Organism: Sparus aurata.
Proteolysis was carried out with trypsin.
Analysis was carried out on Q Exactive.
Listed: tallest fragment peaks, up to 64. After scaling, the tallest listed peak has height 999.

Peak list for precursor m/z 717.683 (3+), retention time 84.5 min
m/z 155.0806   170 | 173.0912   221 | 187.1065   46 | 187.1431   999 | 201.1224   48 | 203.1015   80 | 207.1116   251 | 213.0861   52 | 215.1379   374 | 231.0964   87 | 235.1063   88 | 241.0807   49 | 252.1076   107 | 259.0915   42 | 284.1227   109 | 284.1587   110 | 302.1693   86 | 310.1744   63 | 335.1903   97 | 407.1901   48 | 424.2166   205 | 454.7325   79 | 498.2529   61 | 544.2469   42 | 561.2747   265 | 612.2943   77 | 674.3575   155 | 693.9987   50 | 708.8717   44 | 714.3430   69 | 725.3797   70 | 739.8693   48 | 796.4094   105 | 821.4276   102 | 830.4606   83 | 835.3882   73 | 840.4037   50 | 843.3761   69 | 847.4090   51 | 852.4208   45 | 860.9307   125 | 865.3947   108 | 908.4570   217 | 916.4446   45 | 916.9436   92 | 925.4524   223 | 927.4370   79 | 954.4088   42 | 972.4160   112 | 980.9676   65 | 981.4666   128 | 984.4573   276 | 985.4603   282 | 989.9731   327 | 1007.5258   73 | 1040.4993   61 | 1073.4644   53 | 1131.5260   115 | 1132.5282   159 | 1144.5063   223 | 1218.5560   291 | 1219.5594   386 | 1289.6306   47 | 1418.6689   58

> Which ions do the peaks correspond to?
155.0806	b2-H2O
173.0912	b2
284.1227	b3-H2O
310.1744	y2
407.1901	y3-NH3
424.2166	y3
454.7325	y7(2+)
544.2469	y4-NH3
561.2747	y4
674.3575	y5
693.9987	y17(3+)
739.8693	y12(2+)
796.4094	y13(2+)
821.4276	y6
852.4208	y14-NH3(2+)
860.9307	y14(2+)
908.4570	y7
916.4446	y15-H2O(2+)
916.9436	y15-NH3(2+)
925.4524	y15(2+)
980.9676	y16-H2O(2+)
981.4666	y16-NH3(2+)
989.9731	y16(2+)
1007.5258	y8
1040.4993	y17(2+)
1144.5063	b10

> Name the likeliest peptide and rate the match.
1. ATEEELRAEDVSFLHNYK, probability 0.99
Another precursor seems to contribute: TLSFGSDLNYSTK/2 at m/z 716.85, with b2 215.1379, b3 302.1693, y3 335.1903, y4 498.2529, y5 612.2943, y6 725.3797, y7 840.4037, y8 927.4370, y9 984.4573, y10 1131.5260, y11 1218.5560